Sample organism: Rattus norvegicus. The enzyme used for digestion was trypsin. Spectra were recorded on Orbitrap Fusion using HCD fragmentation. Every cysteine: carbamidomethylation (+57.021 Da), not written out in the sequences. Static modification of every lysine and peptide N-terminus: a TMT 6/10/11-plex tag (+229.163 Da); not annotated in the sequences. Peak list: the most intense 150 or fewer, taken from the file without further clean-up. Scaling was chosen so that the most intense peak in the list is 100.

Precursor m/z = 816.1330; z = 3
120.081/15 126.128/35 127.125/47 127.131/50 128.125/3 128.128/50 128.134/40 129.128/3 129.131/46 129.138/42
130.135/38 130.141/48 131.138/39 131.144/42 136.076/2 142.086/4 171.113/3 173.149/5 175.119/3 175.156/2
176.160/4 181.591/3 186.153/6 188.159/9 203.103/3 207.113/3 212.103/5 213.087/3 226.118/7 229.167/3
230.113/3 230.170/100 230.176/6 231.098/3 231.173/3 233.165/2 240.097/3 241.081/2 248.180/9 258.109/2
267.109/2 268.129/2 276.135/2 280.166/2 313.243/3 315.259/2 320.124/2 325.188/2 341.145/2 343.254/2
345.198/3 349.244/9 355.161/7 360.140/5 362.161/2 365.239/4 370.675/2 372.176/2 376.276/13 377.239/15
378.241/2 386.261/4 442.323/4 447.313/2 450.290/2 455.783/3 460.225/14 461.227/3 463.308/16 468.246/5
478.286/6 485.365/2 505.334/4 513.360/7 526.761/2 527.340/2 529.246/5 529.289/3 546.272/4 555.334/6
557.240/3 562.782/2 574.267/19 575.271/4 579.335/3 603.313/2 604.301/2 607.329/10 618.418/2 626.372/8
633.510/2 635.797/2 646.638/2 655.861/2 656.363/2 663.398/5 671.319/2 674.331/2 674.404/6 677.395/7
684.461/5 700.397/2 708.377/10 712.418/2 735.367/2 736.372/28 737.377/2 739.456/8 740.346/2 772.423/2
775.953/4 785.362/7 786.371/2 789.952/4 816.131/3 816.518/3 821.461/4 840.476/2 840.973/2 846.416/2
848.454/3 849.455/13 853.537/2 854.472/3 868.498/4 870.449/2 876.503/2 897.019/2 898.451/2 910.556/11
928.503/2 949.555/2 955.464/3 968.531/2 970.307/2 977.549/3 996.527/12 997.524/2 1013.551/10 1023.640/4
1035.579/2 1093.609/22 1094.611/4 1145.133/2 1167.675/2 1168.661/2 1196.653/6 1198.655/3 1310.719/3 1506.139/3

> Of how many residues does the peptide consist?
The peptide has 14 residues.

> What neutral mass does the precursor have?
From (m/z − 1.00728) × 3 we get 2445.377 Da.

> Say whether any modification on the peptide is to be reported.
Modifications to report: none.

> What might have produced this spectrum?
FTEELFKPQELYSK (firm)

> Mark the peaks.
intact tag (230.170), tag reporter (127.131), tag reporter (128.128), tag reporter (130.141), tag reporter (127.125), tag reporter (129.131), tag reporter (129.138), tag reporter (131.144), tag reporter (128.134), tag reporter (131.138), tag reporter (130.135), tag reporter (126.128), b4 (736.372), y7 (1093.609), y2 (463.308), imm(F) (120.081), b1 (377.239), y1 (376.276), b5 (849.455), b6 (996.527), b3 (607.329), a4 (708.377), a1 (349.244), y4 (739.456), y3 (626.372), b7^2 (677.395), internal PQE (355.161), b2 (478.286), internal PQEL (468.246), internal TEE (360.140), y5 (868.498), a5 (821.461), b9^2 (789.952), y7 M+1 (1094.611), a3 (579.335), intact tag M+1 (231.173), p^3 (816.131), b10^2 (854.472), tag reporter (128.125), tag reporter (129.128), a6 (968.531), y13^2 (1035.579), b4 M+1 (737.377), a2 (450.290), internal EEL (372.176), internal LFK (618.418), b6 M+1 (997.524), internal KPQE (712.418), b1 M+1 (378.241), imm(Y) (136.076)